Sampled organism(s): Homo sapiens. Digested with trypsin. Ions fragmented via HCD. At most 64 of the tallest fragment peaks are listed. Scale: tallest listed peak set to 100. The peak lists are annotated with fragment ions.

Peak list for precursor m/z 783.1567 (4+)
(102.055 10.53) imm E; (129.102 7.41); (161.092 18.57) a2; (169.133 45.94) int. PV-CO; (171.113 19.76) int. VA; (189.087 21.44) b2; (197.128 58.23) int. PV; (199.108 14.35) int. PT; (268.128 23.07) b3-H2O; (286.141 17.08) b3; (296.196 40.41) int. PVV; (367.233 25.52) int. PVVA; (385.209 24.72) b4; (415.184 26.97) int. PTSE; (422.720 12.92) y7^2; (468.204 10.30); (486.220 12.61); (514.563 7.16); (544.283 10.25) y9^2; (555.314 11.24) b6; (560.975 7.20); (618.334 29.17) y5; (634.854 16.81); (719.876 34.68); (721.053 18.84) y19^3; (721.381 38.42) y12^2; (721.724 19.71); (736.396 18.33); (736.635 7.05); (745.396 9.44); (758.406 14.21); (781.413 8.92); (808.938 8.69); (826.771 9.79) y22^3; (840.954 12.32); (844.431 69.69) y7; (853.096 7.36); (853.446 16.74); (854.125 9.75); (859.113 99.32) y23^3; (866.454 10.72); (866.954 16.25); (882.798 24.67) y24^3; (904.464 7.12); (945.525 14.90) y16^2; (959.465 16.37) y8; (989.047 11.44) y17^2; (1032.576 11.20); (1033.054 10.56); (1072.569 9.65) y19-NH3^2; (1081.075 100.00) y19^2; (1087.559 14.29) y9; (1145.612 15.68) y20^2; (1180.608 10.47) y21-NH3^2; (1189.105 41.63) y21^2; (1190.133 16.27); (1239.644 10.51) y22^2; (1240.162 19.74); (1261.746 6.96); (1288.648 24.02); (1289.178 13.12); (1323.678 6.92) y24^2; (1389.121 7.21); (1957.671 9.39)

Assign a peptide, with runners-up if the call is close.
TSPVVAPTSEPSSPLHTQLLKDPEPAFQR
Confidence: secure

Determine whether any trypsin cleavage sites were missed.
Yes, 1; the enzyme did not cut after K21.

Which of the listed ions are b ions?
b2, b3, b4 and b6.